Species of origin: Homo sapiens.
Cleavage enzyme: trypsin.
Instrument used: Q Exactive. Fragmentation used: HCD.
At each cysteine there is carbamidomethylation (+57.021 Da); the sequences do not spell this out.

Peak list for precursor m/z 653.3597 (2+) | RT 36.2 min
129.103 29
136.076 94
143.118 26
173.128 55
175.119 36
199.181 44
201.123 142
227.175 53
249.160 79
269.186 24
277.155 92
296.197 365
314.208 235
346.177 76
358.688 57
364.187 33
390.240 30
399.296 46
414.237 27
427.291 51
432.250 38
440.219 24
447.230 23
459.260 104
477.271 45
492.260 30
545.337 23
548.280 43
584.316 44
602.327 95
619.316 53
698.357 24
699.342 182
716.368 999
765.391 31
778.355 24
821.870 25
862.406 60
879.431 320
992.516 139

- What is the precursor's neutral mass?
  (m/z − 1.00728) × 2 = 1304.705 Da.

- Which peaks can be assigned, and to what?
  447.23 y4+; 548.28 y5+; 619.32 y6+; 716.37 y7+; 358.69 y7++; 879.43 y8+; 440.22 y8++; 992.52 y9+; 201.12 b2+; 314.21 b3+; 427.29 b4+; 698.36 y7-H2O+; 699.34 y7-NH3+; 862.41 y8-NH3+; 296.20 b3-H2O+; 173.13 a2+; 399.30 a4+; 199.18 internal-IL-CO; 227.18 internal-IL; 249.16 internal-LY-CO; 277.16 internal-LY; 390.24 internal-ILY; 477.27 internal-SILY; 584.32 internal-PATTGR; 136.08 immonium Y

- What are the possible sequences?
  LSILYPATTGRN, almost certain